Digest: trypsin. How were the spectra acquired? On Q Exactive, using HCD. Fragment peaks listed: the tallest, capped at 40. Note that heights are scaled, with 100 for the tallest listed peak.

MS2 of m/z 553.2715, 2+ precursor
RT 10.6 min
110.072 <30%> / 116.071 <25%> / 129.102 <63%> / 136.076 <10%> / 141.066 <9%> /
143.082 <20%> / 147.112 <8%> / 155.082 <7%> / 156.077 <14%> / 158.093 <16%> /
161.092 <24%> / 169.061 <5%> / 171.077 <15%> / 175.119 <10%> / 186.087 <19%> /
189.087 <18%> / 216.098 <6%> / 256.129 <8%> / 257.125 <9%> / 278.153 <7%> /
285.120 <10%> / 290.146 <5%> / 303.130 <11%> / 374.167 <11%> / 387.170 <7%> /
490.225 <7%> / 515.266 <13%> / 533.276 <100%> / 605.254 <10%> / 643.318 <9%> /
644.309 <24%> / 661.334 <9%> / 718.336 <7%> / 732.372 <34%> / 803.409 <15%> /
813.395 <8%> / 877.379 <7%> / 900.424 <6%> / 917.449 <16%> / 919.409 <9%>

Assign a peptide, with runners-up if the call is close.
STNAAQPGTMK
Conf.: 0.99

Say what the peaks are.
{"y1-H2O": 129.102, "internal-AA": 143.082, "y1": 147.112, "internal-PG": 155.082, "internal-NA-CO": 158.093, "a2": 161.092, "b2-H2O": 171.077, "internal-NA": 186.087, "b2": 189.087, "internal-TN": 216.098, "internal-PGT": 256.129, "internal-NAA": 257.125, "y2": 278.153, "b3-H2O": 285.120, "b3": 303.130, "b4": 374.167, "internal-PGTM": 387.170, "y5-H2O": 515.266, "y5": 533.276, "y6-H2O": 643.318, "y6-NH3": 644.309, "y6": 661.334, "y7": 732.372, "y8": 803.409, "y9-NH3": 900.424, "y9": 917.449}